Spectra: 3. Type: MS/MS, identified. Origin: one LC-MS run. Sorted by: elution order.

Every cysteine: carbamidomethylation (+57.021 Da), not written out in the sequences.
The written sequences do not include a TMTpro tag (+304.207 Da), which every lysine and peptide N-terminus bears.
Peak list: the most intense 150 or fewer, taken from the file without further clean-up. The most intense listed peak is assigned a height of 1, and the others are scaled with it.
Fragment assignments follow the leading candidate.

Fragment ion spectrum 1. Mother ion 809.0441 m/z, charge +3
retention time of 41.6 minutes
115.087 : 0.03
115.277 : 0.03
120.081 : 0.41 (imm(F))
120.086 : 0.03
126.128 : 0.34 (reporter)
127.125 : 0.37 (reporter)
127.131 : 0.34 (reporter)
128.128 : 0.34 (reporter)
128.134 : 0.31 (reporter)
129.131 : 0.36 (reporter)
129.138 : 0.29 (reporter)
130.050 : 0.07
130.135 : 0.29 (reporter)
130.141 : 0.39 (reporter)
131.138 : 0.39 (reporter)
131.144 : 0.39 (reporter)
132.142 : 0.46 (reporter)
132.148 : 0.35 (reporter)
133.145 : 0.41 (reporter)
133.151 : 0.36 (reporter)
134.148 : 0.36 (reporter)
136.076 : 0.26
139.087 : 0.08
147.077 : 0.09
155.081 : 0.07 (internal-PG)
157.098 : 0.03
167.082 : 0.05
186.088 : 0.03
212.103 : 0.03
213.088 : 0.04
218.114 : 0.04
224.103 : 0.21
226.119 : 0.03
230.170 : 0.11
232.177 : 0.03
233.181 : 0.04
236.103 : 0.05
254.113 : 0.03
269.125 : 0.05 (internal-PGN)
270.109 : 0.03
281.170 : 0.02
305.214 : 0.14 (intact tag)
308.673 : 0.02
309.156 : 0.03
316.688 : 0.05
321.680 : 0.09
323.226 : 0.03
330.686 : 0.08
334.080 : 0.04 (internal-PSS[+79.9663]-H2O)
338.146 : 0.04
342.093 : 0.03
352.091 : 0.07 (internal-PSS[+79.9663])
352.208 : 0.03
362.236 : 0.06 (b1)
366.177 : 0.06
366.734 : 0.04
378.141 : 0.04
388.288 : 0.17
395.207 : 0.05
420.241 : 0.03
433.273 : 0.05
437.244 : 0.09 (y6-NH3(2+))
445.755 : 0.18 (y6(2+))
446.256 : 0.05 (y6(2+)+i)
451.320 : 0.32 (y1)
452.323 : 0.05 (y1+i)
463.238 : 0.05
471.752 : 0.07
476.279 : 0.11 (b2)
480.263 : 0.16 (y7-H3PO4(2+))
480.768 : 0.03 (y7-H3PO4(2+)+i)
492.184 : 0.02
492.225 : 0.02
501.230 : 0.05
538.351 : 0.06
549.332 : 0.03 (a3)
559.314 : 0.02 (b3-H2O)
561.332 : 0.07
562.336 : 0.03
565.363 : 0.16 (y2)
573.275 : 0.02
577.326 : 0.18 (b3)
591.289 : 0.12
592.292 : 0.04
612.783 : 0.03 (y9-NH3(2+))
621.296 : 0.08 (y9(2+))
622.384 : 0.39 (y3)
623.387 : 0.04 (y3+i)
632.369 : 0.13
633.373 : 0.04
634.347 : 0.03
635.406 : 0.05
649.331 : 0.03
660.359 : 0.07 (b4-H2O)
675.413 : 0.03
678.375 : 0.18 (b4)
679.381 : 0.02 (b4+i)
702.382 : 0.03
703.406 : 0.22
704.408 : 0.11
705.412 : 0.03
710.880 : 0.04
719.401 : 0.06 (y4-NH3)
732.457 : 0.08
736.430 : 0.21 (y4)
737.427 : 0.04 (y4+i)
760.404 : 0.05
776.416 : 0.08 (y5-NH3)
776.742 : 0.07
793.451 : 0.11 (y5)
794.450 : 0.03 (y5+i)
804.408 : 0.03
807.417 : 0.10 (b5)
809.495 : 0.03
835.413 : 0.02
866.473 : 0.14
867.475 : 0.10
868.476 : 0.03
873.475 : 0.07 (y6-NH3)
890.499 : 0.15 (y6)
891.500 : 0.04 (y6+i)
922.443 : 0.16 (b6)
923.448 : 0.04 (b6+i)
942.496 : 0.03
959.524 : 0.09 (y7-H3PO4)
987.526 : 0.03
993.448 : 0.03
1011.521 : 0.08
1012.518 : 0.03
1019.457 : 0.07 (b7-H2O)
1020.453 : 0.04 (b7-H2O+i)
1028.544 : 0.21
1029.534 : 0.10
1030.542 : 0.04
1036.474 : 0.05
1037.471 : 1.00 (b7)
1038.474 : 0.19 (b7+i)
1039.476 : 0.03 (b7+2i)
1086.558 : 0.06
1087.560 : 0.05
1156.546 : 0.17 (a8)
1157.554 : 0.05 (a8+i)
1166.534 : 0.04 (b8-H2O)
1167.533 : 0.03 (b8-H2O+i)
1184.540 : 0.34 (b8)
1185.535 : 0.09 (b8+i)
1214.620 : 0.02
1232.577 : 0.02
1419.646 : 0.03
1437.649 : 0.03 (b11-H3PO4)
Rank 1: GNTTEDDFPSS[+79.9663]PGNGNK [0.95]; alternatively GNTTEDDFPS[+79.9663]SPGNGNK [0.05]
Same sequence; the site is what is uncertain.
Mods: phosphorylation on S11
Precursor neutral mass: 2424.110 Da

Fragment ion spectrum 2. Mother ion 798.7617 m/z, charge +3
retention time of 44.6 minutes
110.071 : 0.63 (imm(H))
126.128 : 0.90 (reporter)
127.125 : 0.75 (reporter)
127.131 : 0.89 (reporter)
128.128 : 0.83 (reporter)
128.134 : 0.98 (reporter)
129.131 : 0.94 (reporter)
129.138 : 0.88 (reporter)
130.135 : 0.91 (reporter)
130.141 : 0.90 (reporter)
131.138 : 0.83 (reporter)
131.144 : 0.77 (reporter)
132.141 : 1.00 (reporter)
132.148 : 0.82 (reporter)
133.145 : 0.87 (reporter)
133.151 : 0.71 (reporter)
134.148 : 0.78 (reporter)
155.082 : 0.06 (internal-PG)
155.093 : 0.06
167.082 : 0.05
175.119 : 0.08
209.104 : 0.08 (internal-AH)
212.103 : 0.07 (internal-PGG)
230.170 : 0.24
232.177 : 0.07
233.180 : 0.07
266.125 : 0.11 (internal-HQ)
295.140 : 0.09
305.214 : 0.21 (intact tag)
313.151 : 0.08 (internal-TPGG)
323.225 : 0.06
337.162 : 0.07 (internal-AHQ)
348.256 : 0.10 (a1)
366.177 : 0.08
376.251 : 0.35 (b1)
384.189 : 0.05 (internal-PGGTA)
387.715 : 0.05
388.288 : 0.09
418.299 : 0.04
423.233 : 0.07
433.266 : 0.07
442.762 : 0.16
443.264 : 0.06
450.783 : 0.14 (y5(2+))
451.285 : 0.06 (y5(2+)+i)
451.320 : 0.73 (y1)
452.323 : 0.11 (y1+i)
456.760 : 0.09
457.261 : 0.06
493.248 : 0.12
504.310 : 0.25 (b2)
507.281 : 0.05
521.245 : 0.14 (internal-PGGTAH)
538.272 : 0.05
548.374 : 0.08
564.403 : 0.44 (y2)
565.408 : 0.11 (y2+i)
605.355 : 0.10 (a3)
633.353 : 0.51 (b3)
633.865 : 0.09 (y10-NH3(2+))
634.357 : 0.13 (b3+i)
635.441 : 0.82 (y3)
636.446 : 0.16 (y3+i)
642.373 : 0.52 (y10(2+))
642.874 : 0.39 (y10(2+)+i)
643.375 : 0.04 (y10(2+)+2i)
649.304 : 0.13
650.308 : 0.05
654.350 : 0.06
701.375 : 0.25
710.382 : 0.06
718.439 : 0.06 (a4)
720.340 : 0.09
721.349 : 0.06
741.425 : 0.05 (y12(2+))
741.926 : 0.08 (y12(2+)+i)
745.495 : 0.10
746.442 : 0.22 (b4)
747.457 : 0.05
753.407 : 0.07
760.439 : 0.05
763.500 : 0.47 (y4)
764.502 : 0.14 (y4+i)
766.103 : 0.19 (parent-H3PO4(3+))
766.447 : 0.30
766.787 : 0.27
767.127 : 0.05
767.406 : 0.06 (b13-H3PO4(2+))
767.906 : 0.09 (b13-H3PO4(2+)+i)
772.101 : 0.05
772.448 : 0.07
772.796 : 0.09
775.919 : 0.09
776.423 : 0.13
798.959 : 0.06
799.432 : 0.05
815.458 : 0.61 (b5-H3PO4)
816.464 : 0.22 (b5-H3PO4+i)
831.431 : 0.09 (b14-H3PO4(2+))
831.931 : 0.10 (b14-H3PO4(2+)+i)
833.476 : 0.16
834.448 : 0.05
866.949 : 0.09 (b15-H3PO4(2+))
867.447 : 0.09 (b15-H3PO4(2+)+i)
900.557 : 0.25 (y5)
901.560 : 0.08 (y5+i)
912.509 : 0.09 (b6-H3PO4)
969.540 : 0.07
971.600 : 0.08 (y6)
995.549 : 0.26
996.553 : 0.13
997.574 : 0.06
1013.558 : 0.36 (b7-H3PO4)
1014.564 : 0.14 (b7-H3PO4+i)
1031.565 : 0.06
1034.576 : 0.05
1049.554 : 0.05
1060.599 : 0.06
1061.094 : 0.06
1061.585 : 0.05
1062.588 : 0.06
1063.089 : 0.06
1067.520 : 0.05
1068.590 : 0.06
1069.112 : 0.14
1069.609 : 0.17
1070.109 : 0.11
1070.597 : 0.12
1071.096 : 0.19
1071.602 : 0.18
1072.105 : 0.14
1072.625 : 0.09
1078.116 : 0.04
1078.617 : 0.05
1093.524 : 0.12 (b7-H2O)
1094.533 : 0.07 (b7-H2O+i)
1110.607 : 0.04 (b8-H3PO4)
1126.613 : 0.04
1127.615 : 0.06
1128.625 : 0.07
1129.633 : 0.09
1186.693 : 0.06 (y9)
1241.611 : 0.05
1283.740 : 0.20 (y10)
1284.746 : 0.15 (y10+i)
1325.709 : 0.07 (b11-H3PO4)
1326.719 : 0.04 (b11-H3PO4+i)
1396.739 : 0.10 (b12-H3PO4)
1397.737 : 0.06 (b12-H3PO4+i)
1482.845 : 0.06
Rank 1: AQELS[+79.9663]PTPGGTAHQALK [0.98]
Mods: phosphorylation on S5
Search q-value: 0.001
Precursor neutral mass: 2393.263 Da

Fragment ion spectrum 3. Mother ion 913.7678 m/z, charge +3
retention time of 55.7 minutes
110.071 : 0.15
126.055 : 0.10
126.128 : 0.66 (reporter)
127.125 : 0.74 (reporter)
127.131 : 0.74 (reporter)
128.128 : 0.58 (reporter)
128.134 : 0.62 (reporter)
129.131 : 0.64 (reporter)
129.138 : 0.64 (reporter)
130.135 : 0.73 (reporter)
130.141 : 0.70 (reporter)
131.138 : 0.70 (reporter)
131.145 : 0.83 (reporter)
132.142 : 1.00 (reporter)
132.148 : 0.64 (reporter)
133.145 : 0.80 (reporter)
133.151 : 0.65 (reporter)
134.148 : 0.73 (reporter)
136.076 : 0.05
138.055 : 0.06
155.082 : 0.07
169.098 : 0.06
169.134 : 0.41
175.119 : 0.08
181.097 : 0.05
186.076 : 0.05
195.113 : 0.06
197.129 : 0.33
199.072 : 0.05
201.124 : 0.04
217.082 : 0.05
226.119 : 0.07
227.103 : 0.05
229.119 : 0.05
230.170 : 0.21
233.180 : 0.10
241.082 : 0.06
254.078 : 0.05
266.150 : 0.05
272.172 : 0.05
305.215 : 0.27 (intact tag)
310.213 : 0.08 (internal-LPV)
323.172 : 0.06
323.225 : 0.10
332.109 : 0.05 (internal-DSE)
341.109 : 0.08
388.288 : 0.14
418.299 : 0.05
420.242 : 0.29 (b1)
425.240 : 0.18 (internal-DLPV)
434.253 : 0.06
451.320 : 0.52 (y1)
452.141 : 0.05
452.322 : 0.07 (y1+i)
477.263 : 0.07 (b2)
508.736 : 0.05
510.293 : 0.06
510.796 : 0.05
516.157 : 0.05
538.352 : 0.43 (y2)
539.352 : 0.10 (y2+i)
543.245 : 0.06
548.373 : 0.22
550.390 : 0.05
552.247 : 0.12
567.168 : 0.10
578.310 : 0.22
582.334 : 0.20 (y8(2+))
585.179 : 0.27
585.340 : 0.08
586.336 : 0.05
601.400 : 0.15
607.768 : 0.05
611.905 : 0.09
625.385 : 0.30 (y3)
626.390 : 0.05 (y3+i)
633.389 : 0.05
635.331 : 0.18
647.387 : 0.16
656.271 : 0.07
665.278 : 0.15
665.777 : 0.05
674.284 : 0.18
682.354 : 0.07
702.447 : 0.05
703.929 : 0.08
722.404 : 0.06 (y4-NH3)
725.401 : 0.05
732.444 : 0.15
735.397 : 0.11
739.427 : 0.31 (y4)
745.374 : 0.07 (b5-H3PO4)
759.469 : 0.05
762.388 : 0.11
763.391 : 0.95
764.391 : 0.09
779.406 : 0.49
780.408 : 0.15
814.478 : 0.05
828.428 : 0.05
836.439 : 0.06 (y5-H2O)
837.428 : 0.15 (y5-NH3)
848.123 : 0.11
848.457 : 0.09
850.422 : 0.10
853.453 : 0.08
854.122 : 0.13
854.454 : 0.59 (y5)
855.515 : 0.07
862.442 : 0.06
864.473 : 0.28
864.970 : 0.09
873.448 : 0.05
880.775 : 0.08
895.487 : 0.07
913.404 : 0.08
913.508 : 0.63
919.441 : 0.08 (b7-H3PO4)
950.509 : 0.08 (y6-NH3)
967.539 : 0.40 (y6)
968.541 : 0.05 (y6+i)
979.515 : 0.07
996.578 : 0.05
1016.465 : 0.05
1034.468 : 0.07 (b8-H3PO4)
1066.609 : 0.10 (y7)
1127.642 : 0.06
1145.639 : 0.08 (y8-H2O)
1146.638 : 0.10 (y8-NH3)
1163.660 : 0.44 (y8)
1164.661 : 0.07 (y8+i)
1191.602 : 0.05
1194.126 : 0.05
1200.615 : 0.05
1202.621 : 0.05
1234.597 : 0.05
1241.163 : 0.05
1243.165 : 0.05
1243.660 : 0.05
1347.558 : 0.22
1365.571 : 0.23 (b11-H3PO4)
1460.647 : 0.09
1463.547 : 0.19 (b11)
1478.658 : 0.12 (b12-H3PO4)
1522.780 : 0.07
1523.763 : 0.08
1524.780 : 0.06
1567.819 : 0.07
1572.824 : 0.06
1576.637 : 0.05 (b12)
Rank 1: N[+0.9840]GT[+79.9663]GQSSDSEDLPVLDNSSK [0.90]
Mods: deamidation on N1 and phosphorylation on T3
Precursor neutral mass: 2738.282 Da

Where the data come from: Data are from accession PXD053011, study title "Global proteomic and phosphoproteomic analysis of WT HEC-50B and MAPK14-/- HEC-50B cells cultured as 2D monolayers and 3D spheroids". The sample under study is from Homo sapiens. The sample: strain: HEC-50B; material: cells; time: 12 days culture; extract: phosphopeptides (Fe-NTA enrichment); mixed conditions: wild type and MAPK14 knockout, 2D monolayer and 3D spheroid; fraction: 4. The protein sample was treated with trypsin for digestion. Setup: Orbitrap Exploris 480, HCD.